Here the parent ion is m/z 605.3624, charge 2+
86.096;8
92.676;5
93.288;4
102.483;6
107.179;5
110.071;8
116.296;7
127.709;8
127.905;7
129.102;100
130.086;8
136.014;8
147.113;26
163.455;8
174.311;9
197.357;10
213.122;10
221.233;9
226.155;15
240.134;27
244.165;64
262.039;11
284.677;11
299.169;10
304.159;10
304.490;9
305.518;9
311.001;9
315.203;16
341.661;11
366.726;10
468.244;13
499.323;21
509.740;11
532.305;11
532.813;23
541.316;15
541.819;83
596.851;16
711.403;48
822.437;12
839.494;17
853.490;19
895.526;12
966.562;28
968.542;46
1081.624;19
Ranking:
1. KIEKPVAEAPK (0.99)
PTMs: none
Elemental formula: C55H96N14O16
Calculated mass: 1208.7129 Da
Matched intensity: 58%
Cleavages seen: 7 of 10
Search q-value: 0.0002
Cleavage: one end was not made by the enzyme
Identified fragments:
mz,ion
147.113,y1
244.165,y2
315.203,y3
711.403,y7
839.494,y8
968.542,y9
1081.624,y10
541.316,y10(2+)
499.323,b4
895.526,b8
966.562,b9
532.305,b10(2+)
129.102,y1-H2O
130.086,y1-NH3
226.155,y2-H2O
299.169,y6-NH3(2+)
596.851,p-NH3(2+)
468.244,int PVAEA
86.096,imm(L/I)

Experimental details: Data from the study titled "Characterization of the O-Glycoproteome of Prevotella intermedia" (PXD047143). Sample species: Prevotella intermedia ATCC 25611 = DSM 20706. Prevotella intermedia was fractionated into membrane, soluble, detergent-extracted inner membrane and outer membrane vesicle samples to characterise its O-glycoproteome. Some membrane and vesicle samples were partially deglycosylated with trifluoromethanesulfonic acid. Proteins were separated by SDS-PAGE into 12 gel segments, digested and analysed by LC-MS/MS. Sample details: strain: ATCC 25611. Proteins were cut into peptides with trypsin. Spectrometer: Orbitrap Fusion Lumos.